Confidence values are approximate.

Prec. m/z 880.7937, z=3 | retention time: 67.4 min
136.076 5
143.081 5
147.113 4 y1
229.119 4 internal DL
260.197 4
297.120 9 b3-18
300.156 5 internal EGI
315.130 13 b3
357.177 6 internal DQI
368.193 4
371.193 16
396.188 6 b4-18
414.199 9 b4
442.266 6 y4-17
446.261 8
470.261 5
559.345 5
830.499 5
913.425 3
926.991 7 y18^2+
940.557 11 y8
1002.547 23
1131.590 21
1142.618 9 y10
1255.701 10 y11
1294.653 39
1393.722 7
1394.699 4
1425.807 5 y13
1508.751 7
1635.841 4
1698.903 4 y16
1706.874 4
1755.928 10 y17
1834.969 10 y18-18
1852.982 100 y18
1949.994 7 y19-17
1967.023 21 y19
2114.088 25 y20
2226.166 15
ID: EGQVIFNPGGSEGIISDLRPDQIAK
Posterior probability: 99%
Molecular formula: C115H186N32O39
Mass error: +1.4 ppm
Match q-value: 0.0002

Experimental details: Proteolytic enzyme: trypsin. The instrument in this experiment was Orbitrap Exploris 480.